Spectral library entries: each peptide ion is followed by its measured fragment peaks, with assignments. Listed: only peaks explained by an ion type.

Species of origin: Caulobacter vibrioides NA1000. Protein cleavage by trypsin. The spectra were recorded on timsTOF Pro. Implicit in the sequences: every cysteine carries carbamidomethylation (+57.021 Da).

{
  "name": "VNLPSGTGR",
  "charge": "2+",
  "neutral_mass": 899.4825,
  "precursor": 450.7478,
  "Mz": [214.12, 287.65, 327.20, 333.19, 477.24, 556.28, 557.27, 574.29, 687.38, 801.42],
  "ab": [35, 20, 15, 13, 194, 61, 88, 1000, 143, 140],
  "assignment": ["b_2", "y_6^2+", "b_3", "y_3", "y_5", "y_6-H2O", "y_6-NH3", "y_6", "y_7", "y_8"]
}
ID confidence: high, 99%

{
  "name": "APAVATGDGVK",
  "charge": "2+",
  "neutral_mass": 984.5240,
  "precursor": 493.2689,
  "Mz": [222.12, 240.13, 268.17, 303.20, 339.20, 475.25, 576.30, 629.32, 647.34, 728.39, 746.40, 799.43, 817.44, 914.50, 985.53],
  "ab": [25, 67, 35, 79, 85, 267, 433, 37, 1000, 32, 555, 37, 657, 476, 94],
  "assignment": ["b_3-H2O", "b_3", "internal-PAV", "y_3", "b_4", "y_5", "y_6", "y_7-H2O", "y_7", "y_8-H2O", "y_8", "y_9-H2O", "y_9", "y_10", "precursor"]
}
ID confidence: high, 99%